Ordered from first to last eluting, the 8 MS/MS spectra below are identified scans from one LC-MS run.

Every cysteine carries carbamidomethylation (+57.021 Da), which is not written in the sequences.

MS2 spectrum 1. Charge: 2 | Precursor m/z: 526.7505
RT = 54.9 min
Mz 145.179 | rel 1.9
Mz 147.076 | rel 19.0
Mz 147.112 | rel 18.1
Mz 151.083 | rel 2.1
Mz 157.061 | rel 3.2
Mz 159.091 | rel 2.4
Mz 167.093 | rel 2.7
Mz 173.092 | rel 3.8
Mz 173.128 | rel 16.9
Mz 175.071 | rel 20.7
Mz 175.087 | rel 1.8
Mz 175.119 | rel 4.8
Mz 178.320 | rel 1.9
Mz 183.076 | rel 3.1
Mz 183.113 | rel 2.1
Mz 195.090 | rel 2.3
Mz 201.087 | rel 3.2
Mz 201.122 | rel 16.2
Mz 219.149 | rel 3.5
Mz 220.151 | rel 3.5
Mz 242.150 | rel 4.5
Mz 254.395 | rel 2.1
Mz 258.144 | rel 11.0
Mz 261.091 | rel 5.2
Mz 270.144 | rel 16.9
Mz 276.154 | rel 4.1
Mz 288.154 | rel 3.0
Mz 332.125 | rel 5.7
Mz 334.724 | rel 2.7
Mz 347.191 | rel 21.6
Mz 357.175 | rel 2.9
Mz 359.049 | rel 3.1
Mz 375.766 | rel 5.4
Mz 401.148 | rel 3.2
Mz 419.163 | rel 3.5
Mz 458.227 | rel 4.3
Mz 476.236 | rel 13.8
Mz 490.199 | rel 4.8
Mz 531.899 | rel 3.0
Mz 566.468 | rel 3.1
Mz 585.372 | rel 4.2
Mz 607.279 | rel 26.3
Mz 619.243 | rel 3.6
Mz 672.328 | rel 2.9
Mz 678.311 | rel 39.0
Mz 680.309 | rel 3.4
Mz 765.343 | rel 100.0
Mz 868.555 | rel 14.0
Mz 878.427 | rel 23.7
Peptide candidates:
1. SSLSAMEAEK (confidence 0.99)
Bonds covered: 8 of 9; Taxon: Bdellovibrio bacteriovorus; Measured neutral mass: 1051.486 Da
Matched peaks: 147.076 a2 | 147.112 y1 | 157.061 b2-H2O | 173.092 int. EA-CO | 173.128 int. SL-CO | 175.071 b2 | 183.076 int. EA-H2O | 183.113 int. SL-H2O | 201.087 int. EA | 201.122 int. SL | 258.144 y2-H2O | 261.091 int. ME | 270.144 b3-H2O | 276.154 y2 | 288.154 b3 | 332.125 int. AME | 347.191 y3 | 357.175 b4-H2O | 458.227 y4-H2O | 476.236 y4 | 607.279 y5 | 678.311 y6 | 765.343 y7 | 878.427 y8

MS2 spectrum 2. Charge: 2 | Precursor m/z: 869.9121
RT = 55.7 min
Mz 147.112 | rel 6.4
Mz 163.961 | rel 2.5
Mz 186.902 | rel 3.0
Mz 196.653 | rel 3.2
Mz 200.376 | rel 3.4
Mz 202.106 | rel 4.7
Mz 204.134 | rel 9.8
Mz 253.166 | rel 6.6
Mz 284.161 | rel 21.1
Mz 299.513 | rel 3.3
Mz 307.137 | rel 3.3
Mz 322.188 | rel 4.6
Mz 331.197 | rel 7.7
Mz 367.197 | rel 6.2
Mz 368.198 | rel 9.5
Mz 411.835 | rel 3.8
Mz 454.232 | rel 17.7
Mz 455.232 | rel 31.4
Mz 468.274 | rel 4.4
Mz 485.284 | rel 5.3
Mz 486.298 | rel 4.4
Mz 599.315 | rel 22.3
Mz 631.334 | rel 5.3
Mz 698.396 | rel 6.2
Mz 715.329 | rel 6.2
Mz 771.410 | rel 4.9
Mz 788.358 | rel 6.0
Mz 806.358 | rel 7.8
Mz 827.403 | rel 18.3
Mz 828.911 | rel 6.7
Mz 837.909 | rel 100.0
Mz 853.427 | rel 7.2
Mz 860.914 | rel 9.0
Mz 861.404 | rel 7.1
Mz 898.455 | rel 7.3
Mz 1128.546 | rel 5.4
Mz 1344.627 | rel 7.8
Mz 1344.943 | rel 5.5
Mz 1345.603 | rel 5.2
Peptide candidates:
1. IRDVDVAEETSEM[+15.9949]TK (confidence 0.90)
Bonds covered: 6 of 14; Taxon: Bdellovibrio bacteriovorus; Measured neutral mass: 1737.810 Da
Matched peaks: 147.112 y1 | 253.166 b2-NH3 | 331.197 y3-CH4SO | 368.198 b3-NH3 | 599.315 b5 | 698.396 b6 | 788.358 b14-NH3++ | 837.909 prec-CH4SO++ | 860.914 prec-H2O++ | 861.404 prec-NH3++ | 898.455 b8 | 1128.546 b10 | 1344.627 b12

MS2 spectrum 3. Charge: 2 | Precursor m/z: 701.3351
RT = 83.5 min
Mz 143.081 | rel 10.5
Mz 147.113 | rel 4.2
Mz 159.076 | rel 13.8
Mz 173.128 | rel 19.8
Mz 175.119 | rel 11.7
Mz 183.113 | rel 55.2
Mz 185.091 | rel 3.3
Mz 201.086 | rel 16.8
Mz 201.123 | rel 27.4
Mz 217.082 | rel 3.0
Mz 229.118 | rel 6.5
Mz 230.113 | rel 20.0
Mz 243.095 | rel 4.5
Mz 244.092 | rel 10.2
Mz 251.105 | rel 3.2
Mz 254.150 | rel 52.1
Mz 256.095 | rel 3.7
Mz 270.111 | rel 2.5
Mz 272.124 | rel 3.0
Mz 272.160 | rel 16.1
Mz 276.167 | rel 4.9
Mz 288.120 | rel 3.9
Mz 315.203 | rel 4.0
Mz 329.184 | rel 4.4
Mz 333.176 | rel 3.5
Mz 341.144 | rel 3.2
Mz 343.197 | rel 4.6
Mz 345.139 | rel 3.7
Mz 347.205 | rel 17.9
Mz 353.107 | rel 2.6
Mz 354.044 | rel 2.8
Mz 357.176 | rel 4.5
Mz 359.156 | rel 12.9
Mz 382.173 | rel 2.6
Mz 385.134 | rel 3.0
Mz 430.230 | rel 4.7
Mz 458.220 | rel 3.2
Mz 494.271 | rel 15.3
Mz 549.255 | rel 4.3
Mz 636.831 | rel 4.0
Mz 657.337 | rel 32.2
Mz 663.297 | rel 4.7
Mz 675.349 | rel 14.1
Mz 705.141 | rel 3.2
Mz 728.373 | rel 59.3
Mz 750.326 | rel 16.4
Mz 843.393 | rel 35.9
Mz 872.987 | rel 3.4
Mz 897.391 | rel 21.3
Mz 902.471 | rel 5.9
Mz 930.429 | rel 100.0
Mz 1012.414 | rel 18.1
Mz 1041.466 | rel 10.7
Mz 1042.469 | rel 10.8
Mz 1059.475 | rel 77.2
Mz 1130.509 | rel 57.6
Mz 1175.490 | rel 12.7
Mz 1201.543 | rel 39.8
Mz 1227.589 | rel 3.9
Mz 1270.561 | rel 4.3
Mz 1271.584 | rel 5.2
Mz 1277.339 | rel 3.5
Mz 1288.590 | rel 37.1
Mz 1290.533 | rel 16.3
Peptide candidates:
1. ISAAESDAYFATR (confidence 0.99)
Bonds covered: 12 of 12; Taxon: Bdellovibrio bacteriovorus; Measured neutral mass: 1400.656 Da
Matched peaks: 143.081 int. AA | 159.076 int. SA | 173.128 a2 | 175.119 y1 | 183.113 b2-H2O | 201.086 int. AE | 201.123 b2 | 217.082 int. ES | 230.113 int. SAA | 254.150 b3-H2O | 270.111 int. AES-H2O | 272.124 int. AAE | 272.160 b3 | 276.167 y2 | 288.120 int. AES | 315.203 a4 | 343.197 b4 | 347.205 y3 | 359.156 int. SAAE | 382.173 int. AYF | 494.271 y4 | 657.337 y5 | 728.373 y6 | 843.393 y7 | 930.429 y8 | 1041.466 y9-H2O | 1042.469 y9-H2O M+1 | 1059.475 y9 | 1130.509 y10 | 1201.543 y11 | 1270.561 y12-H2O | 1288.590 y12
Likely co-fragmented peptide: LDYDFSNSEADK/2 at m/z 702.30, with 147.113 y1 | 229.118 b2 | 333.176 y3 | 549.255 y5 | 663.297 y6 | 750.326 y7 | 897.391 y8 | 1012.414 y9 | 1175.490 y10

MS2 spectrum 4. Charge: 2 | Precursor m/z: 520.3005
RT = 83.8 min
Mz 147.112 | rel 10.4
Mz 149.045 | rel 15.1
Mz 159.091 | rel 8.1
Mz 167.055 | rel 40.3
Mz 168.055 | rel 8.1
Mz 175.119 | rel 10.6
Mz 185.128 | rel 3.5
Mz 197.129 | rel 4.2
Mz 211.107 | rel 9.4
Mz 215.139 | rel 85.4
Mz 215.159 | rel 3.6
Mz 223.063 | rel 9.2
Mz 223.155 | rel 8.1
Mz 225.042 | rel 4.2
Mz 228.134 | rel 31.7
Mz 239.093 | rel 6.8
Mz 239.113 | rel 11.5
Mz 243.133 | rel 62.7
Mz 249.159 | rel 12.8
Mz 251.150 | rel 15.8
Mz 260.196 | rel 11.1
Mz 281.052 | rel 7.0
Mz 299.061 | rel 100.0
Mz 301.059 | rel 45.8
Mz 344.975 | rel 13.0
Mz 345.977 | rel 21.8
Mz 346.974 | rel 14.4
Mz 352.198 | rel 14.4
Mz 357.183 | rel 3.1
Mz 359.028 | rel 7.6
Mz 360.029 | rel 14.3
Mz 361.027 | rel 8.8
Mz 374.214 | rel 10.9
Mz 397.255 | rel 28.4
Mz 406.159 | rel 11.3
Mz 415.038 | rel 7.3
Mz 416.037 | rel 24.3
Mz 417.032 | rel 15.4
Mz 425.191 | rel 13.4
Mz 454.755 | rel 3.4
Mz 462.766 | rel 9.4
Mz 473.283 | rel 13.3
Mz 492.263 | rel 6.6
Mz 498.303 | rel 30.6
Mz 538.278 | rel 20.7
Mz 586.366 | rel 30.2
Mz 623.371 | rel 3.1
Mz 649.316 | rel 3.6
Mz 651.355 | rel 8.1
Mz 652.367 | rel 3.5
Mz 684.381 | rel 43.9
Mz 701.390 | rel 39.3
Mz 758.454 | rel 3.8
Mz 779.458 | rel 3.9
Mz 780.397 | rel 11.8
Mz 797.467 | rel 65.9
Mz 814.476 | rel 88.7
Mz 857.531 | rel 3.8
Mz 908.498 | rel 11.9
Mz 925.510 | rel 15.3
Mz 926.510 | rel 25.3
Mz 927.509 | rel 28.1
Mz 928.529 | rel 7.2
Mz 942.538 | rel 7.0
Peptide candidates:
1. IELWTHLK (confidence 0.99)
Bonds covered: 7 of 7; Taxon: Bdellovibrio bacteriovorus; Measured neutral mass: 1038.586 Da
Matched peaks: 147.112 y1 | 159.091 imm W | 215.139 a2 | 243.133 b2 | 260.196 y2 | 352.198 int. THL | 397.255 y3 | 425.191 int. WTH | 454.755 y7-H2O++ | 498.303 y4 | 538.278 int. LWTH | 684.381 y5 | 779.458 y6-H2O | 780.397 b6 | 797.467 y6 | 908.498 y7-H2O | 926.510 y7 | 927.509 y7 M+1

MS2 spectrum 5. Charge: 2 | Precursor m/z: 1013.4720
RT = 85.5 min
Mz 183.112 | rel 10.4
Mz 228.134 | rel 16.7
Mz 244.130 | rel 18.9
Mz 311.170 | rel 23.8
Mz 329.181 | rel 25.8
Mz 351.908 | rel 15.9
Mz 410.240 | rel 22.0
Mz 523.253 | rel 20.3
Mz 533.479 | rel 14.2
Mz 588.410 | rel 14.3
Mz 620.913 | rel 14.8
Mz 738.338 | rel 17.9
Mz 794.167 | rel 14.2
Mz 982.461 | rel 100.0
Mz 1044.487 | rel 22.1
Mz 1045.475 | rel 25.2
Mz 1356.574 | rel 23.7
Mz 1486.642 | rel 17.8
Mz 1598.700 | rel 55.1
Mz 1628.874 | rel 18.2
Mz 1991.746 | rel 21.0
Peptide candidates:
1. GAVTVDKDEEPFNTNFDK (confidence 0.90)
Bonds covered: 6 of 17; Taxon: Bdellovibrio bacteriovorus; Measured neutral mass: 2024.929 Da
Matched peaks: 228.134 b3 | 244.130 y2-H2O | 311.170 b4-H2O | 329.181 b4 | 410.240 b5-H2O | 523.253 y4 | 738.338 y6 | 982.461 y8 | 1044.487 b10 | 1598.700 y13

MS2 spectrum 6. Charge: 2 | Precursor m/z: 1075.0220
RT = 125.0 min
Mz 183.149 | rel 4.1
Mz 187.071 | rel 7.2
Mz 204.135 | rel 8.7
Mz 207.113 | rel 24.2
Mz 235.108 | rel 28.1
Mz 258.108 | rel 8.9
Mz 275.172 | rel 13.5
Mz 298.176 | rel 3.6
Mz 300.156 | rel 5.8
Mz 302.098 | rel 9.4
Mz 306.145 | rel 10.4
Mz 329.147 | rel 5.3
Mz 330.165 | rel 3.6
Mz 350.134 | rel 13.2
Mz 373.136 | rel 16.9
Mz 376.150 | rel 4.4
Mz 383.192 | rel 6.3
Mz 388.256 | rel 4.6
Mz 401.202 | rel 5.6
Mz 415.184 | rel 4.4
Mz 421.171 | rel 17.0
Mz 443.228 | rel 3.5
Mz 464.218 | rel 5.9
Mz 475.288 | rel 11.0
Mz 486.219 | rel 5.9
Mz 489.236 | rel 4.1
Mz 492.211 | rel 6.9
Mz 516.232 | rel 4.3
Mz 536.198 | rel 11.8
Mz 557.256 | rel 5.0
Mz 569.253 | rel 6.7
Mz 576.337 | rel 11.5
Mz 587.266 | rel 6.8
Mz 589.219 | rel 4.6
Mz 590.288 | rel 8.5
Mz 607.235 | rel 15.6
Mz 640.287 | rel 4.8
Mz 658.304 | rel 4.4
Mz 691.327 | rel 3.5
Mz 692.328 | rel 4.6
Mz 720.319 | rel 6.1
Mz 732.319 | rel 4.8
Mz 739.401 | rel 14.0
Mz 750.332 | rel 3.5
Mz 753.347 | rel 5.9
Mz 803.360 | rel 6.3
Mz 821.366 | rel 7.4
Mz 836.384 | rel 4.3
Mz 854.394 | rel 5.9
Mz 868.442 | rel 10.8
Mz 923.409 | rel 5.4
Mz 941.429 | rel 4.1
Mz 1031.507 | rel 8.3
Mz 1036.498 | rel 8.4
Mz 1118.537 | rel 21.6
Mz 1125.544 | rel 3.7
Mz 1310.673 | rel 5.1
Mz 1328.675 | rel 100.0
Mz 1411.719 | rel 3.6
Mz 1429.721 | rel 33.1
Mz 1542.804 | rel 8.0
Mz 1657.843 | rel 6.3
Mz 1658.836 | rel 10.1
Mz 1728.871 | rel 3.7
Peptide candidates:
1. AYADADLTPISYEYTSLAGK (confidence 0.99)
Bonds covered: 16 of 19; Taxon: Bdellovibrio bacteriovorus; Measured neutral mass: 2148.029 Da
Matched peaks: 187.071 int. AD | 204.135 y2 | 207.113 a2 | 235.108 b2 | 258.108 int. ADA | 275.172 y3 | 298.176 int. PIS | 300.156 int. ADL | 302.098 int. DAD | 306.145 b3 | 330.165 int. DLT | 350.134 int. YAD | 373.136 int. ADAD | 388.256 y4 | 401.202 int. ADLT | 415.184 int. DADL | 421.171 b4 | 475.288 y5 | 492.211 b5 | 576.337 y6 | 607.235 b6 | 692.328 a7 | 720.319 b7 | 739.401 y7 | 753.347 int. PISYEY | 803.360 b8-H2O | 821.366 b8 | 868.442 y8 | 1031.507 b10 | 1118.537 b11 | 1310.673 y12-H2O | 1328.675 y12 | 1411.719 y13-H2O | 1429.721 y13 | 1542.804 y14 | 1657.843 y15 | 1658.836 y15 M+1 | 1728.871 y16

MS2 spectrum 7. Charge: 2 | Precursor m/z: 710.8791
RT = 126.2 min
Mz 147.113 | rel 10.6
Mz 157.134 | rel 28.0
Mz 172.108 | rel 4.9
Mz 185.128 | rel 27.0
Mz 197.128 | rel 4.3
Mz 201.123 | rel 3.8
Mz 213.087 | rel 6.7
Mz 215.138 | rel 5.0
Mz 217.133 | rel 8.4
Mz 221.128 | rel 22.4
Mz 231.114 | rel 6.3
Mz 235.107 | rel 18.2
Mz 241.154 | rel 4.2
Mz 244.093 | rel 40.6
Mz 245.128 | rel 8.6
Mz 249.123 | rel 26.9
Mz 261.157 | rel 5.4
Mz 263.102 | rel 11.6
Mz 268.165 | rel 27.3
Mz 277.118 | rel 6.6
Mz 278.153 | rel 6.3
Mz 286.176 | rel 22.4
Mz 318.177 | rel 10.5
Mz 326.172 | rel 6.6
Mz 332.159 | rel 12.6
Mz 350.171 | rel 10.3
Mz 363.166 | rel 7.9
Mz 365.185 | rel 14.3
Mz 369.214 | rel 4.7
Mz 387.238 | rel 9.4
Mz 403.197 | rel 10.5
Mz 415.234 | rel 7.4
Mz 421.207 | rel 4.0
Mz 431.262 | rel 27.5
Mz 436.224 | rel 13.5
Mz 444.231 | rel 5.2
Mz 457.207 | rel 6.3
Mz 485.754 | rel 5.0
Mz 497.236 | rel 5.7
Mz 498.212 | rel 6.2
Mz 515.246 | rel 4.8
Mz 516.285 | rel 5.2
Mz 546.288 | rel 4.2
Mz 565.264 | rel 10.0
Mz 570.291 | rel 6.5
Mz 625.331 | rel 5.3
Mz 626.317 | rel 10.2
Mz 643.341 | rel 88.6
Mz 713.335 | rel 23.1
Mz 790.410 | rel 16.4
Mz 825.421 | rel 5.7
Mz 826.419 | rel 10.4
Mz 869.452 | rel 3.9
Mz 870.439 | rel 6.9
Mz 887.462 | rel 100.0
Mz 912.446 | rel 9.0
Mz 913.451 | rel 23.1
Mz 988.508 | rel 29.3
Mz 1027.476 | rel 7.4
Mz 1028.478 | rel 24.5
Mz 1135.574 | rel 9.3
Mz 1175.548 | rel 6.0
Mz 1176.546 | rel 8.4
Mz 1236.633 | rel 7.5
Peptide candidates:
1. ALTFTPFPDLGNK (confidence 0.99)
Bonds covered: 11 of 12; Taxon: Bdellovibrio bacteriovorus; Measured neutral mass: 1419.744 Da
Matched peaks: 147.113 y1 | 157.134 a2 | 185.128 b2 | 197.128 int. LT-H2O | 213.087 int. PD | 215.138 int. LT | 217.133 int. PF-CO | 221.128 int. TF-CO | 231.114 int. TF-H2O | 245.128 int. PF | 249.123 int. TF | 261.157 y2 | 268.165 b3-H2O | 286.176 b3 | 318.177 y3 | 326.172 int. PDL | 332.159 int. TFT-H2O | 350.171 int. TFT | 415.234 b4-H2O | 431.262 y4 | 444.231 y8++ | 457.207 int. PFPD | 485.754 y9-H2O++ | 497.236 int. PDLGN | 516.285 b5-H2O | 546.288 y5 | 570.291 int. PFPDL | 625.331 y6-H2O | 626.317 y6-NH3 | 643.341 y6 | 790.410 y7 | 869.452 y8-H2O | 870.439 y8-NH3 | 887.462 y8 | 988.508 y9 | 1135.574 y10 | 1236.633 y11
Likely co-fragmented peptide: AGDFDSLFEASMK/2 at m/z 709.32, with 244.093 b3 | 278.153 y2 | 365.185 y3 | 436.224 y4 | 565.264 y5 | 825.421 y7 | 912.446 y8 | 1027.476 y9

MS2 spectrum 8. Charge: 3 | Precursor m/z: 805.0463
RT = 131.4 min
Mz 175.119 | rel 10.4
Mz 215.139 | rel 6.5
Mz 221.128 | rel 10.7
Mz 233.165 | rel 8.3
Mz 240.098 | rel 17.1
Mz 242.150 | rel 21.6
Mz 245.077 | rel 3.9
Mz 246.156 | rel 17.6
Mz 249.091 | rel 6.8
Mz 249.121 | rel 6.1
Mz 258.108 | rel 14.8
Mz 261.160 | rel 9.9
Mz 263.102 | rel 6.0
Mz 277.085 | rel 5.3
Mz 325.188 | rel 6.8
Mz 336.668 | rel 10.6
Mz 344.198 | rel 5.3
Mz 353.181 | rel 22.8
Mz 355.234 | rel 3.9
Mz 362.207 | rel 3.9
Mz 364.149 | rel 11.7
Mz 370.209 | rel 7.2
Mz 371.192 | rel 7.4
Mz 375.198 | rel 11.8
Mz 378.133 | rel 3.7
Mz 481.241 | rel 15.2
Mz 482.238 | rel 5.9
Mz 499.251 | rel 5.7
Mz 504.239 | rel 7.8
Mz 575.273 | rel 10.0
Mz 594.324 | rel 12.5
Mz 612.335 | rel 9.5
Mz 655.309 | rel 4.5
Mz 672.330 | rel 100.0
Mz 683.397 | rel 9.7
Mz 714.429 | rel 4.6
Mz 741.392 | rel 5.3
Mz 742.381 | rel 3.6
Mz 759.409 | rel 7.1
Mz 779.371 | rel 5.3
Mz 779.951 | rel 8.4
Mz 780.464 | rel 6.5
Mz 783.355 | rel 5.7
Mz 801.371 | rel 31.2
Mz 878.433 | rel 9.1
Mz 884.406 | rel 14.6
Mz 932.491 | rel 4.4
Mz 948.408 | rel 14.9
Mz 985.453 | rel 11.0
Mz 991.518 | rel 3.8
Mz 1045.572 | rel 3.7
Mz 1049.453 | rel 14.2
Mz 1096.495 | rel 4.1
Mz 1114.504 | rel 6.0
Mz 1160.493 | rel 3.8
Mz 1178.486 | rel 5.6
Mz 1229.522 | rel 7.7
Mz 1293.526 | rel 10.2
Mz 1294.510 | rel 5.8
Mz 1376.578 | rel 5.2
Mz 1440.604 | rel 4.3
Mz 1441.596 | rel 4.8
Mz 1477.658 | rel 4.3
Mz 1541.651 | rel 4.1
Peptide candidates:
1. EQLQIFLTFDETM[+15.9949]EPAEEAR (confidence 0.99)
Bonds covered: 17 of 19; Taxon: Bdellovibrio bacteriovorus; Measured neutral mass: 2412.117 Da
Matched peaks: 175.119 y1 | 215.139 int. LT | 221.128 int. TF-CO | 233.165 int. IF-CO | 240.098 b2-H2O | 242.150 int. QL | 245.077 int. DE | 246.156 y2 | 249.091 int. TM[+15.9949] | 249.121 int. TF | 258.108 b2 | 261.160 int. IF | 263.102 int. FD | 277.085 int. M[+15.9949]E | 336.668 y6++ | 344.198 int. FLT-H2O | 353.181 b3-H2O | 355.234 int. LQI | 362.207 int. FLT | 364.149 int. TFD | 370.209 int. QLQ | 371.192 b3 | 375.198 y3 | 378.133 int. ETM[+15.9949] | 481.241 b4-H2O | 499.251 b4 | 504.239 y4 | 575.273 y5 | 594.324 b5-H2O | 612.335 b5 | 655.309 y6-NH3 | 672.330 y6 | 741.392 b6-H2O | 742.381 b6-NH3 | 759.409 b6 | 783.355 y7-H2O | 801.371 y7 | 884.406 y8-CH4SO | 948.408 y8 | 985.453 y9-CH4SO | 1049.453 y9 | 1114.504 y10-CH4SO | 1160.493 y10-H2O | 1229.522 y11-CH4SO | 1293.526 y11 | 1440.604 y12 | 1441.596 y12 M+1 | 1541.651 y13

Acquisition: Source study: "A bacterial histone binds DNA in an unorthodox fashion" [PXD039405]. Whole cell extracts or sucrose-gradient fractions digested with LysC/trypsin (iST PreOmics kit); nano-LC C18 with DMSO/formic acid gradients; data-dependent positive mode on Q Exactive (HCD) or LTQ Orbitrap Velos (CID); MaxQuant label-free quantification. Proteins were proteolysed with trypsin. Dissociation method: HCD.